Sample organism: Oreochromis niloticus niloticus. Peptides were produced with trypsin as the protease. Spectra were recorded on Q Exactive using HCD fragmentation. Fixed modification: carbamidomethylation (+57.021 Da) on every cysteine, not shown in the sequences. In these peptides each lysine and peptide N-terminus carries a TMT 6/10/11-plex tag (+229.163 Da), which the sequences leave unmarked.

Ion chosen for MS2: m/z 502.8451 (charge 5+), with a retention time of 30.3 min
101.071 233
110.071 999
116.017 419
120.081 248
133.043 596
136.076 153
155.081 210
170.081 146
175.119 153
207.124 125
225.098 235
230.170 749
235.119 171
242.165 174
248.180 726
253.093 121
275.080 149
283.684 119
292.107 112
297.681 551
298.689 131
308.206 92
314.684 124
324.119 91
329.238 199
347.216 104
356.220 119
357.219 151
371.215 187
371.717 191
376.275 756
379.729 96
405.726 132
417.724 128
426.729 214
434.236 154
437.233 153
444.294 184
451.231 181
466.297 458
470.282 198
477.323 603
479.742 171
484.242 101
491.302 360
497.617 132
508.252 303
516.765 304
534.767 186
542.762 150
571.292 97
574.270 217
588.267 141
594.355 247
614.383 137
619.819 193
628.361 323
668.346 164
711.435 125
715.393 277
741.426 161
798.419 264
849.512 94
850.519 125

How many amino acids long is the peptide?
It contains 18 residues.

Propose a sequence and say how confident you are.
VHQFCGGCPGLTDHSHDK
Confidence: 99%
Could also be: none

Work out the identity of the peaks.
* 376.275 = y(1)
* 491.302 = y(2)
* 628.361 = y(3)
* 314.684 = y(3)(2+)
* 715.393 = y(4)
* 426.729 = y(5)(2+)
* 484.242 = y(6)(2+)
* 534.767 = y(7)(2+)
* 619.819 = y(9)(2+)
* 668.346 = y(10)(2+)
* 329.238 = b(1)
* 466.297 = b(2)
* 594.355 = b(3)
* 297.681 = b(3)(2+)
* 741.426 = b(4)
* 371.215 = b(4)(2+)
* 451.231 = b(5)(2+)
* 479.742 = b(6)(2+)
* 508.252 = b(7)(2+)
* 588.267 = b(8)(2+)
* 417.724 = y(5)-H2O(2+)
* 155.081 = internal PG
* 225.098 = internal HS
* 253.093 = internal DH
* 275.080 = internal CGG
* 101.071 = imm Q
* 110.071 = imm H
* 120.081 = imm F
* 133.043 = imm C(cam)
* 230.170 = intact tag